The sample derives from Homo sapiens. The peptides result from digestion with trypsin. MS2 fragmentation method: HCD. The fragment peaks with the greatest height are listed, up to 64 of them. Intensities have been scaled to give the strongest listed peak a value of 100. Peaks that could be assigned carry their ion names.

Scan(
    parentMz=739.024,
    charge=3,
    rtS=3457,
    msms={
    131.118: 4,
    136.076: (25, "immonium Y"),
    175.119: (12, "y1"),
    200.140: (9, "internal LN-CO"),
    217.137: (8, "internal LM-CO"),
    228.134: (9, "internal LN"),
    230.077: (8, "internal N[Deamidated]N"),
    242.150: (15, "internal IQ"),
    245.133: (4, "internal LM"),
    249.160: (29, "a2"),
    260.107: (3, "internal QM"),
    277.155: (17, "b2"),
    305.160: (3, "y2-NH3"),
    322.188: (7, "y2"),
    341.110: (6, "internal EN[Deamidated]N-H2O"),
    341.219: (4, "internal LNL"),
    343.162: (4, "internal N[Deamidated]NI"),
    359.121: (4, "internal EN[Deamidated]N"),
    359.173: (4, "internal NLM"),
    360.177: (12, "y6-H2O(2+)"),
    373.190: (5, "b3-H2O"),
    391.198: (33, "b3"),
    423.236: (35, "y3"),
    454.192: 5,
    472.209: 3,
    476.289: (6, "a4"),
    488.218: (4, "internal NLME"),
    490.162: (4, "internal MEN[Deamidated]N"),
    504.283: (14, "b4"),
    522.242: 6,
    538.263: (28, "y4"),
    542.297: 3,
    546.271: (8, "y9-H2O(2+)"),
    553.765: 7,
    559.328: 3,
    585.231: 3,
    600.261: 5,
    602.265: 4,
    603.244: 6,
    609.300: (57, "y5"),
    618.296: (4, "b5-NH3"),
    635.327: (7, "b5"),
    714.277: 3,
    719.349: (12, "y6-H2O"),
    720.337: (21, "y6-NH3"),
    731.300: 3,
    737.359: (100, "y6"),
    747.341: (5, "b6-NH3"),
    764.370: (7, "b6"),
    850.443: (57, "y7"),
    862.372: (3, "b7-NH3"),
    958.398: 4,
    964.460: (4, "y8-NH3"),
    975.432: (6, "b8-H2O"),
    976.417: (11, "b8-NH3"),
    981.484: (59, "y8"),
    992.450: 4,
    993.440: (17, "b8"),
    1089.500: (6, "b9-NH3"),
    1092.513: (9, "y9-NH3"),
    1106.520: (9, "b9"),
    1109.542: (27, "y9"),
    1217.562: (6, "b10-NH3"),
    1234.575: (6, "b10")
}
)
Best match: YLNLMEN[Deamidated]NIQMIQADTFR
Chance of being right: 70%
Other candidates: YLNLMENN[Deamidated]IQMIQADTFR (prob. 25%)
Positional isomers that this scan does not fully resolve.
Protein: Leucine-rich repeat-containing protein 4 (LRRC4, Q9HBW1) | Protein's organism: Homo sapiens | Measured neutral mass: 2214.050 Da